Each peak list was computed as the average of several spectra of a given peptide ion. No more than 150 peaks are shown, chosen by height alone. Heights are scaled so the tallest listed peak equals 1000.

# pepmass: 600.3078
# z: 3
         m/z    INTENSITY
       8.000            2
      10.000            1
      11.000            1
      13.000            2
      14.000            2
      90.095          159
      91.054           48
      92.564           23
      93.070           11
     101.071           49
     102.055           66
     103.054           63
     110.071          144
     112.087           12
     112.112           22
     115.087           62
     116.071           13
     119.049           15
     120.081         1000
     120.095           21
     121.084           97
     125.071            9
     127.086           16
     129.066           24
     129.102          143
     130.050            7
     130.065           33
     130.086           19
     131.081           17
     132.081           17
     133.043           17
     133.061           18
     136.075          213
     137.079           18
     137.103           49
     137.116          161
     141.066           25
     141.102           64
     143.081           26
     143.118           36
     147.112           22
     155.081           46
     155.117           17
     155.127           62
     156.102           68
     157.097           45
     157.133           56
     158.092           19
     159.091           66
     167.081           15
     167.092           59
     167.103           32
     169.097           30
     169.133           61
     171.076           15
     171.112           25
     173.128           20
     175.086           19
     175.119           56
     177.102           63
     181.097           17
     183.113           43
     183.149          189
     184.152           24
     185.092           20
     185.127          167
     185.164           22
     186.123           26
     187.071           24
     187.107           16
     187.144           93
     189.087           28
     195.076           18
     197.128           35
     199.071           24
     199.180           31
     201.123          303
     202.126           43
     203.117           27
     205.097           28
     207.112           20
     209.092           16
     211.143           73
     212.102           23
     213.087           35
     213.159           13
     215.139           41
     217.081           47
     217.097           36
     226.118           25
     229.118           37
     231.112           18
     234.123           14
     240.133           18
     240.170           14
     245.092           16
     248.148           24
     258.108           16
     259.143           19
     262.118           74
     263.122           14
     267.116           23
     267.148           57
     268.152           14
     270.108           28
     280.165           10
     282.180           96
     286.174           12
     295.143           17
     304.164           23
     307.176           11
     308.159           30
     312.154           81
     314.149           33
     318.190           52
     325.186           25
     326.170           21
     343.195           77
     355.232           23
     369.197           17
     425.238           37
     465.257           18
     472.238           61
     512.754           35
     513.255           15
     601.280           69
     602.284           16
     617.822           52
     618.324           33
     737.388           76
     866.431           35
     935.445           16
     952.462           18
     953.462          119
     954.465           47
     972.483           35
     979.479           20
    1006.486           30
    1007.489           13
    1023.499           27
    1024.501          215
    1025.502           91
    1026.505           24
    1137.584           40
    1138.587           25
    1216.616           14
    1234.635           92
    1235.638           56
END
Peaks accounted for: 185.127 -> y1 +R[+10.0083], 286.174 -> y2 +T, 343.195 -> y3 +G, 472.238 -> y4 +E, 737.388 -> y6 +K[+8.0142]E, 369.197 -> y6^2, 866.431 -> y7 +E, 953.462 -> y8 +S, 1024.501 -> y9 +A, 512.754 -> y9^2, 1137.584 -> y10 +I, 1234.635 -> y11 +P, 617.822 -> y11^2, 157.097 -> b2 +VG, 304.164 -> b3 +F, 325.186 -> y3-H2O, 326.170 -> y3-NH3, 935.445 -> y8-H2O, 1006.486 -> y9-H2O, 1216.616 -> y11-H2O, 129.102 -> a2, 282.180 -> internal PIA, 102.055 -> immonium E, 120.081 -> immonium F, 121.084 -> immonium F isotope, 513.255 -> y9^2 isotope, 618.324 -> y11^2 isotope, 954.465 -> y8 isotope, 1007.489 -> y9-H2O isotope, 1025.502 -> y9 isotope, 1026.505 -> y9 2nd isotope, 1138.587 -> y10 isotope, 1235.638 -> y11 isotope
Possible identities:
1) VGFFNPIASEK[+8.0142]EEGTR[+10.0083] (very strong, 99%)
Chemical formula: C67[13C]12H121N15[15N]6O26; Intensity explained: 40%; Protein: Small ribosomal subunit protein bS16 (rpsP, P0A7T3); Residues: 36-51

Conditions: The sample was obtained from Escherichia coli. The data were collected using HCD fragmentation.